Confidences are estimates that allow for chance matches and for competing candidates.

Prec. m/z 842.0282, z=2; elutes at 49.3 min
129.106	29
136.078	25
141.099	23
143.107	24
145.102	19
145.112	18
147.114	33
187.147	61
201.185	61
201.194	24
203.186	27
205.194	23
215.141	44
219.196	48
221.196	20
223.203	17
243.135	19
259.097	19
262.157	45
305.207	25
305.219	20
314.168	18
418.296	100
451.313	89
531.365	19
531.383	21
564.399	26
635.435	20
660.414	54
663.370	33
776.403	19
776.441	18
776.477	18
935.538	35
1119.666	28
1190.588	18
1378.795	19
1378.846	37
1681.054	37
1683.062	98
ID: [iTRAQ8plex]-LLEFQLALK[iTRAQ8plex]
P(correct): 99%
Theoretical neutral mass: 1682.0592 Da
Precursor mass error: -10.3 ppm
Matched intensity: 35%
Backbone bonds with an ion: 7 of 8
Protein match: Stress-induced-phosphoprotein 1 (STIP1, A0ABI8AM07)
Stretches of unproven order: F4-Q5
Explained peaks: y1+ (451.313), y2+ (564.399), y3+ (635.435), b1+ (418.296), b2+ (531.383), b3+ (660.414), b5+ (935.538), b7+ (1119.666), parent+ (1683.062)

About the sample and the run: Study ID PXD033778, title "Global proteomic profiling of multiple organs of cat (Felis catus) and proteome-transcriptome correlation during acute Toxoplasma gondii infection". Species sampled: Felis catus. Sample conditions: time: 7 days post-infection. The sample was digested using trypsin. Measurements were performed with TripleTOF 5600 as the instrument.